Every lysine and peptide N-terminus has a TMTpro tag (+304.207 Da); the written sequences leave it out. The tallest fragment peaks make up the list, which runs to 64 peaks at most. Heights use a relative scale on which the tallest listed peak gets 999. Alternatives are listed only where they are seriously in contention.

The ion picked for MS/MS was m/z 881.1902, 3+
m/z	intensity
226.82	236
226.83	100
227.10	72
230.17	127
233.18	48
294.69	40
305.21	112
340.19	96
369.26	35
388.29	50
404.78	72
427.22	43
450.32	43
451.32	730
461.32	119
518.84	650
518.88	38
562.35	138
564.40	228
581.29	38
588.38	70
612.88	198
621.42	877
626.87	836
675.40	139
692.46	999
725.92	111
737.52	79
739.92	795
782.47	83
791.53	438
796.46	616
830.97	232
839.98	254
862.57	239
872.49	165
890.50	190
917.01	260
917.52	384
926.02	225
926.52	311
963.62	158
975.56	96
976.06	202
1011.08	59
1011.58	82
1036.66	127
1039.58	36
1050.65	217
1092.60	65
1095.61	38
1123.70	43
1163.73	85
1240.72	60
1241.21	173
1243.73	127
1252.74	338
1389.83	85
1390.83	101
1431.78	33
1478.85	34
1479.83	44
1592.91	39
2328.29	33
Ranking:
1. KALDSEPELSTAVAGLK, probability 99%
Elemental formula: C99[13C]21H204N22[15N]6O36
Mass error: -1.2 ppm
Intensity explained: 85%
Backbone bonds with an ion: 16 of 16
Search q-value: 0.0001
Protein: TPR-domain containing protein (Bd0126, Q6MRG0)
Order not fixed by the main ion series: none
Fragment matches:
226.82	236	unassigned
226.83	100	unassigned
227.10	72	int EP
230.17	127	unassigned
233.18	48	unassigned
294.69	40	unassigned
305.21	112	cleaved tag
340.19	96	int PEL
369.26	35	b1++
388.29	50	unassigned
404.78	72	b2++
427.22	43	int PELS
450.32	43	unassigned
451.32	730	y1+
461.32	119	b3++
518.84	650	b4++
518.88	38	unassigned
562.35	138	b5++
564.40	228	y2+
581.29	38	unassigned
588.38	70	unassigned
612.88	198	unassigned
621.42	877	y3+
626.87	836	b6++
675.40	139	b7++
692.46	999	y4+
725.92	111	unassigned
737.52	79	b1+
739.92	795	b8++
782.47	83	unassigned
791.53	438	y5+
796.46	616	b9++
830.97	232	b10-H2O++
839.98	254	b10++
862.57	239	y6+
872.49	165	unassigned
890.50	190	b11++
917.01	260	b12-H2O++
917.52	384	y15++
926.02	225	b12++
926.52	311	b12++ 13C
963.62	158	y7+
975.56	96	b13++
976.06	202	b13++ 13C
1011.08	59	b14++
1011.58	82	b14++ 13C
1036.66	127	b4+
1039.58	36	b15++
1050.65	217	y8+
1092.60	65	unassigned
1095.61	38	unassigned
1123.70	43	b5+
1163.73	85	y9+
1240.72	60	unassigned
1241.21	173	unassigned
1243.73	127	unassigned
1252.74	338	b6+
1389.83	85	y11+
1390.83	101	y11+ 13C
1431.78	33	unassigned
1478.85	34	b8+
1479.83	44	unassigned
1592.91	39	unassigned
2328.29	33	unassigned

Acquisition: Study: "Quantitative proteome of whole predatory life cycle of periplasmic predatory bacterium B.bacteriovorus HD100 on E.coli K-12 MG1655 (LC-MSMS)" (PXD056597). This sample is of Bdellovibrio bacteriovorus HD100 origin. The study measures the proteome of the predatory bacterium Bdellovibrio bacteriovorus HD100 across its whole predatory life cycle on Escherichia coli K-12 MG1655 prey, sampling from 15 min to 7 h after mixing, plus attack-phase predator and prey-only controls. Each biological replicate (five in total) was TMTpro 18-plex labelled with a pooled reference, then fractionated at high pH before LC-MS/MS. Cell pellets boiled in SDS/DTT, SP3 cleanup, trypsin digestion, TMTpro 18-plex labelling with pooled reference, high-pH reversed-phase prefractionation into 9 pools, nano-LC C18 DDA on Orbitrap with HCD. Sample details: strain: HD100 and K-12 MG1655; material: cell pellet; genotype: wild type; medium: Ca/HEPES buffer. Cleaved with trypsin. Acquired on Orbitrap Fusion Lumos.